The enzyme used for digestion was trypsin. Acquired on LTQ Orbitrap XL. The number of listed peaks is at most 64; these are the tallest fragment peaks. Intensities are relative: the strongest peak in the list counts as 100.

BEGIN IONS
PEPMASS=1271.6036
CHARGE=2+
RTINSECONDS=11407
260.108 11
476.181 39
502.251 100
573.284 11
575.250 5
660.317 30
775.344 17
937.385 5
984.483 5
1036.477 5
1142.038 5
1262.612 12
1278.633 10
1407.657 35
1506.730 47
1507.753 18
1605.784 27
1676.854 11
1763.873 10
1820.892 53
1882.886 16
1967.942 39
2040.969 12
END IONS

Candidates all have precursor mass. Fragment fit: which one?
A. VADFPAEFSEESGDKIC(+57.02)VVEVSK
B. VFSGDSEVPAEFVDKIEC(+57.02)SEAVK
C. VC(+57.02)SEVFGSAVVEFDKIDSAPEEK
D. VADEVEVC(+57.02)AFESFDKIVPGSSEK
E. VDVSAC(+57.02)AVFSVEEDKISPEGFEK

Pick C, VC(+57.02)SEVFGSAVVEFDKIDSAPEEK. b and y ions matched: 0 for A, 1 for B, 20 for C, 0 for D and 4 for E.

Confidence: 99%
Peak assignments: y4+ 502.251, y17+ 1820.892, y13+ 1506.730, b4+ 476.181, y18+ 1967.942, y12+ 1407.657, y6+ 660.317, y14+ 1605.784, y7+ 775.344, b17+ 1882.886, b19+ 2040.969, parent-H2O++ 1262.612, y15+ 1676.854, y5+ 573.284, b2+ 260.108, y11+ 1278.633, y16+ 1763.873, b10+ 1036.477, y21++ 1142.038, b5+ 575.250, y18++ 984.483